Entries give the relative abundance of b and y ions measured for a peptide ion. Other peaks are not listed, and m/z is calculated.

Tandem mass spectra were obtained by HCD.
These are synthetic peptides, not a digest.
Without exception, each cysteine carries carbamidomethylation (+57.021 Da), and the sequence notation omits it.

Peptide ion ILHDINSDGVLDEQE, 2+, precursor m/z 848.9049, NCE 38
148.060 <0.21> [y1]
227.175 <0.04> [b2]
276.119 <0.20> [y2]
364.234 <0.53> [b3]
454.727 <0.04> [b8 2+]
479.261 <1.00> [b4]
483.238 <0.05> [b9 2+]
592.345 <0.37> [b5]
706.388 <0.19> [b6]
792.363 <0.03> [y14 2+]
793.420 <0.08> [b7]
908.447 <0.14> [b8]
965.469 <0.51> [b9]
1064.537 <0.26> [b10]
1177.621 <0.04> [b11]
1292.648 <0.03> [b12]

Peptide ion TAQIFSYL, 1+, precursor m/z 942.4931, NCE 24
301.151 <0.90> [b3]
414.235 <1.00> [b4]
529.266 <0.33> [y4]
561.303 <0.91> [b5]
642.350 <0.28> [y5]
648.335 <0.68> [b6]
770.408 <0.21> [y6]
811.398 <0.86> [b7]

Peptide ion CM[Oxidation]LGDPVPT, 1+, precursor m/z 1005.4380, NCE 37
217.118 <0.87> [y2]
308.073 <1.00> [b2]
421.157 <0.24> [b3]
478.179 <0.17> [b4]
593.206 <0.23> [b5]
690.259 <0.04> [b6]

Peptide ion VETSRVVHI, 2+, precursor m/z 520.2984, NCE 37
229.118 <0.16> [b2]
269.161 <0.75> [y2]
573.299 <0.24> [b5]
672.367 <0.42> [b6]
771.436 <1.00> [b7]
811.478 <0.61> [y7]
908.495 <0.19> [b8]
940.521 <0.49> [y8]

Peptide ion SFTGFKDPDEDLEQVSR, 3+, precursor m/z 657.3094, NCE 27
175.119 <0.10> [y1]
235.108 <0.34> [b2]
262.151 <0.18> [y2]
336.155 <0.08> [b3]
361.219 <0.20> [y3]
489.278 <0.42> [y4]
618.321 <0.65> [y5]
620.262 <0.07> [b11 2+]
715.842 <0.09> [y12 2+]
783.367 <0.09> [b7]
789.376 <0.07> [y13 2+]
817.886 <0.30> [y14 2+]
846.432 <0.24> [y7]
868.410 <1.00> [y15 2+]
975.474 <0.10> [y8]
1187.554 <0.15> [y10]
1239.516 <0.16> [b11]

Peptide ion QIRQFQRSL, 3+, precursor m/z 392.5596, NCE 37
132.102 <0.24> [y1]
199.629 <0.02> [b3 2+]
219.134 <0.27> [y2]
337.193 <0.04> [b5 2+]
375.235 <0.72> [y3]
398.251 <0.78> [b3]
467.764 <0.57> [y7 2+]
479.272 <0.03> [b7 2+]
503.294 <1.00> [y4]
522.789 <0.02> [b8 2+]
524.307 <0.20> [y8 2+]
526.310 <0.03> [b4]
650.362 <0.35> [y5]
673.378 <0.15> [b5]
778.421 <0.15> [y6]
801.437 <0.12> [b6]

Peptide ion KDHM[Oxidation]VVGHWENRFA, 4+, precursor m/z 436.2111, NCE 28
191.098 <0.03> [b3 2+]
237.123 <0.04> [y2]
244.129 <0.05> [b2]
264.615 <0.10> [b4 2+]
307.485 <0.04> [b8 3+]
314.150 <0.06> [b5 2+]
372.518 <0.03> [y9 3+]
381.188 <0.23> [b3]
393.224 <0.07> [y3]
411.698 <0.40> [y6 2+]
454.552 <0.15> [y11 3+]
460.724 <0.23> [b8 2+]
480.228 <0.27> [y7 2+]
500.238 <0.13> [y12 3+]
507.267 <0.45> [y4]
508.738 <0.41> [y8 2+]
538.581 <0.60> [y13 3+]
558.273 <1.00> [y9 2+]
607.807 <0.48> [y10 2+]
636.310 <0.66> [y5]
681.325 <0.13> [y11 2+]
822.389 <0.30> [y6]
1016.470 <0.03> [y8]

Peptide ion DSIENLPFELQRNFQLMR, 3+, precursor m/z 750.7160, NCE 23
175.119 <0.02> [y1]
203.066 <0.05> [b2]
316.150 <0.04> [b3]
445.193 <0.08> [b4]
546.790 <0.02> [y8 2+]
559.236 <0.03> [b5]
667.854 <0.02> [y10 2+]
672.320 <0.13> [b6]
741.388 <0.09> [y11 2+]
789.914 <1.00> [y12 2+]
846.456 <0.17> [y13 2+]
903.478 <0.38> [y14 2+]
967.999 <0.48> [y15 2+]
1024.541 <0.06> [y16 2+]